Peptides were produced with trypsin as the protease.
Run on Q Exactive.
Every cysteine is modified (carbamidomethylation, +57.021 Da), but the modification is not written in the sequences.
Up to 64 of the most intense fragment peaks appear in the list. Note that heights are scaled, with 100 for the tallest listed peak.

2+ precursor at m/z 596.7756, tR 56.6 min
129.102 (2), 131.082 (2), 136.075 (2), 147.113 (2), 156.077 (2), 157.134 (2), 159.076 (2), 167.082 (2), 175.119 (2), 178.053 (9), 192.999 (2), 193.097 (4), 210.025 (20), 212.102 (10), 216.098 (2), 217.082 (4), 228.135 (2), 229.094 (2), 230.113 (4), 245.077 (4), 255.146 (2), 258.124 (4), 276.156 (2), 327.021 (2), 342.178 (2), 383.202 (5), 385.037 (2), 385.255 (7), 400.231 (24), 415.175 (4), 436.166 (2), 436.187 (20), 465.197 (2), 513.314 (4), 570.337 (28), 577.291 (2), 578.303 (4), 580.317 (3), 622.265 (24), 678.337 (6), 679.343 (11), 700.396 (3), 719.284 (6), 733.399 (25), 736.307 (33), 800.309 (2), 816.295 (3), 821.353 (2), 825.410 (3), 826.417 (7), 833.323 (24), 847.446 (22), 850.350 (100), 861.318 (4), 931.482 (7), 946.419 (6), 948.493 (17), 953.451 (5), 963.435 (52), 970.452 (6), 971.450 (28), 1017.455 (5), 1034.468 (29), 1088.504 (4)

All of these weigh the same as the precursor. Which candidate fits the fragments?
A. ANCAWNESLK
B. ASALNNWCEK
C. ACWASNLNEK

ASALNNWCEK, option B.

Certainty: 99%
What each peak is: 129.102 -> y1-H2O; 131.082 -> a2; 147.113 -> y1; 159.076 -> b2; 212.102 -> b3-H2O; 228.135 -> internal-LN; 229.094 -> internal-NN; 230.113 -> b3; 276.156 -> y2; 342.178 -> internal-LNN; 415.175 -> internal-NNW; 436.187 -> y3; 622.265 -> y4; 719.284 -> y5-NH3; 736.307 -> y5; 833.323 -> y6-NH3; 850.350 -> y6; 963.435 -> y7; 1017.455 -> y8-NH3; 1034.468 -> y8